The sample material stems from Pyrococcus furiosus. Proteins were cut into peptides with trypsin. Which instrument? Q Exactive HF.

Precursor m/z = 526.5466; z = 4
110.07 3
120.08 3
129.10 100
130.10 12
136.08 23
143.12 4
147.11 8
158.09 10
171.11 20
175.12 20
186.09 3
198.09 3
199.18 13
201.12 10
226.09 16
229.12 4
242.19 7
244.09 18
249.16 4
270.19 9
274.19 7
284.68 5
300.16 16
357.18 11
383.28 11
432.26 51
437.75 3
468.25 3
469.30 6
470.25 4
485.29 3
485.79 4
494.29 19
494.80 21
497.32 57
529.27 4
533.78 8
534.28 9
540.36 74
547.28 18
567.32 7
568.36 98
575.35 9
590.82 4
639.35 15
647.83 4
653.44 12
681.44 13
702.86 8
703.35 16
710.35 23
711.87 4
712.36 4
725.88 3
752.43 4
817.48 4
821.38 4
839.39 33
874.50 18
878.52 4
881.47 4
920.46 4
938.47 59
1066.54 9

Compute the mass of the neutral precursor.
The calculation (m/z − 1.00728) × 4 returns 2102.157 Da.

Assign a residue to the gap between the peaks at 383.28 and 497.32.
The gap comes to 114.04. The residue that fits is asparagine (N), residue mass 114.04.

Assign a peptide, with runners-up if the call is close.
1. RLINALQDLKVEYDGTVR (prob. 0.99)

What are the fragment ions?
175.12 (y1) | 274.19 (y2) | 432.26 (y4) | 547.28 (y5) | 710.35 (y6) | 839.39 (y7) | 938.47 (y8) | 1066.54 (y9) | 533.78 (y9++) | 647.83 (y11++) | 711.87 (y12++) | 270.19 (b2) | 383.28 (b3) | 497.32 (b4) | 249.16 (b4++) | 568.36 (b5) | 284.68 (b5++) | 681.44 (b6) | 158.09 (y1-NH3) | 529.27 (y5-H2O) | 821.38 (y7-H2O) | 920.46 (y8-H2O) | 702.86 (y12-H2O++) | 703.35 (y12-NH3++) | 540.36 (a5) | 653.44 (a6) | 186.09 (NA internal) | 201.12 (TV internal) | 229.12 (DL internal) | 242.19 (LK internal) | 244.09 (QD internal) | 357.18 (LQD internal) | 136.08 (Y immonium) | 534.28 (y9++ isotope)

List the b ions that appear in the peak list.
b2, b3, b4, b5 and b6.

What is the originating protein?
DNA-directed RNA polymerase subunit Rpo1N (rpoA1, A0A5C0XPL7), residues 845 to 862; number of other genes with the same peptide: 1.

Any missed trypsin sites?
Uncut after R1 and K10; total 2.